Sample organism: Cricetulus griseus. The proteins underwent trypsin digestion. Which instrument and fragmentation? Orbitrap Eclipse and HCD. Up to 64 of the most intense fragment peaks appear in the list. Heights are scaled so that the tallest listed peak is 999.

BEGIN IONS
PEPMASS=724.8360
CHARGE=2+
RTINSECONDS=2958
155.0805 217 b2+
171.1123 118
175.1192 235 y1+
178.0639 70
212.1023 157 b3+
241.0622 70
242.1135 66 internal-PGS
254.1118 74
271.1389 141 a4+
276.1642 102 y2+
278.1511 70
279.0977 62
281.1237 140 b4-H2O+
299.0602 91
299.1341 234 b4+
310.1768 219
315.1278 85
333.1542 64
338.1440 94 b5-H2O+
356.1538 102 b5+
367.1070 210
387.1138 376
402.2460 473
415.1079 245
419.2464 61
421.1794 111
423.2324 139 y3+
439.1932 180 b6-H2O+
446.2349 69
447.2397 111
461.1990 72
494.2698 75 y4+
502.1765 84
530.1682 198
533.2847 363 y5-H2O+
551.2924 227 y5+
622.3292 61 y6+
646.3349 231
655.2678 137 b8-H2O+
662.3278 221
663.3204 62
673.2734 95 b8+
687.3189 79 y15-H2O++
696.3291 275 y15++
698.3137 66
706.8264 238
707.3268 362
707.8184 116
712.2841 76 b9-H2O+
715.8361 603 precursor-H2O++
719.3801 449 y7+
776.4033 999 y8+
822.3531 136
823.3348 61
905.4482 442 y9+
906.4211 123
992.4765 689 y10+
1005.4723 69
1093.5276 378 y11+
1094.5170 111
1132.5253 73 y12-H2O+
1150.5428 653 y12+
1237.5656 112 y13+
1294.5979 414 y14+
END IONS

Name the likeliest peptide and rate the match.
GPGSGTSEGPAGAFTR (99%)